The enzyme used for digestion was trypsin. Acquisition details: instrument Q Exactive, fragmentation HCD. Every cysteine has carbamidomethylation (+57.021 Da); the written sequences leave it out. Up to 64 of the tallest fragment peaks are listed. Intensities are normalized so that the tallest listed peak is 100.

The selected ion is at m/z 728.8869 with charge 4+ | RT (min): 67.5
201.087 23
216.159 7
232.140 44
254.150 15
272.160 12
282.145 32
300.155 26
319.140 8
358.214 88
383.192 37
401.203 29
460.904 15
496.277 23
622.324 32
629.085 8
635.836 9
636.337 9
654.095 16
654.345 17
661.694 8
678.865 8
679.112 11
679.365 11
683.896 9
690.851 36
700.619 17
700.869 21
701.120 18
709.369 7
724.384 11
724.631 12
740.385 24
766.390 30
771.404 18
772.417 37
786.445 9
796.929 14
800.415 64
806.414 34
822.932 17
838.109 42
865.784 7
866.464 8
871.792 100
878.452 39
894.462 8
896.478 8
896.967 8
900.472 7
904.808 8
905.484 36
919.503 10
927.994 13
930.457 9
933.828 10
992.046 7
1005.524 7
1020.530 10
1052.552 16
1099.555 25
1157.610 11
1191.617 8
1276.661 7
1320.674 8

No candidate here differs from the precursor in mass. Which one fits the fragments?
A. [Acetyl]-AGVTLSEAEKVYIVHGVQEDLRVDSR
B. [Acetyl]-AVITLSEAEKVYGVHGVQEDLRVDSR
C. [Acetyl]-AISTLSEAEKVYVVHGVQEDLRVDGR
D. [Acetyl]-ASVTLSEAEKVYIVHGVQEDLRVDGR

Option: D; peptide: [Acetyl]-ASVTLSEAEKVYIVHGVQEDLRVDGR.

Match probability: 0.99
Marked peaks: y2 = 232.140; y6(2+) = 358.214; y11(2+) = 622.324; y12(2+) = 690.851; y12(3+) = 460.904; y13(2+) = 740.385; y14(2+) = 796.929; y15(2+) = 878.452; y16(2+) = 927.994; y17(2+) = 992.046; y17(3+) = 661.694; y20(3+) = 771.404; y21(3+) = 800.415; y22(3+) = 838.109; y23(3+) = 871.792; y23(4+) = 654.095; y24(3+) = 904.808; y24(4+) = 678.865; y25(3+) = 933.828; y25(4+) = 700.619; b2 = 201.087; b3 = 300.155; b4 = 401.203; b11 = 1157.610; b12 = 1320.674; b20(2+) = 1099.555; b24(3+) = 894.462; y21-NH3(2+) = 1191.617; b3-H2O = 282.145; b4-H2O = 383.192; b5-H2O = 496.277; a3 = 272.160; precursor-H2O(4+) = 724.384; precursor-NH3(4+) = 724.631; y23(4+) iso1 = 654.345; y24(4+) iso1 = 679.112; y24(4+) iso2 = 679.365; y25(4+) iso1 = 700.869; y25(4+) iso2 = 701.120